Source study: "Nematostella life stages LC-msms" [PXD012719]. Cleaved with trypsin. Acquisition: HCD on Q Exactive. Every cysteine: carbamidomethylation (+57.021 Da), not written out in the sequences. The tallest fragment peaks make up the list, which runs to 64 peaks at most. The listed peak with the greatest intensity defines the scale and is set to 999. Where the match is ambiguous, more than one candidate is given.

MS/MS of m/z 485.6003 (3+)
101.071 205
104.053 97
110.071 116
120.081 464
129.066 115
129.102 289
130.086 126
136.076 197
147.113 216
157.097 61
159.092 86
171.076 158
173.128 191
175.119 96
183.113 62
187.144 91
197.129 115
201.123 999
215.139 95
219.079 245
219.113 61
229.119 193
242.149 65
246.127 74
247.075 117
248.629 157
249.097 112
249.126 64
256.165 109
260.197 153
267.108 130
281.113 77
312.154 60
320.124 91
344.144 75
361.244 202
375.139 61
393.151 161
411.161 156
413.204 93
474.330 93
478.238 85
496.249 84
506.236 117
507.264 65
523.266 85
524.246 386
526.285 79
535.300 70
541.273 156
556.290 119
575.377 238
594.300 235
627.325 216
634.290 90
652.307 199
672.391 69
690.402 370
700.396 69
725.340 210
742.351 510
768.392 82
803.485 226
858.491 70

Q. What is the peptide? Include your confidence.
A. EHSGLQLDTLTLK
ID confidence: near certain, 99%

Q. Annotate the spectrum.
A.
524.246 → b5
690.402 → y6
129.102 → y1-H2O
575.377 → y5
803.485 → y7
147.113 → y1
101.071 → immonium Q
361.244 → y3
652.307 → b6
393.151 → b4-H2O
411.161 → b4
260.197 → y2
267.108 → b2
130.086 → y1-NH3
506.236 → b5-H2O
110.071 → immonium H
249.097 → b2-H2O
474.330 → y4
634.290 → b6-H2O
496.249 → a5
672.391 → y6-H2O

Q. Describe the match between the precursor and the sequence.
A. The theoretical m/z is 485.5998, which gives an error of +1.0 ppm.

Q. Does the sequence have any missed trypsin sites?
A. Missed sites: 0.

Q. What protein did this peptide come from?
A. ZP domain-containing protein (NEMVEDRAFT_v1g204835, A7S0C8), residues 84 to 96.

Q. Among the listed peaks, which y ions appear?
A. y1, y2, y3, y4, y5, y6 and y7.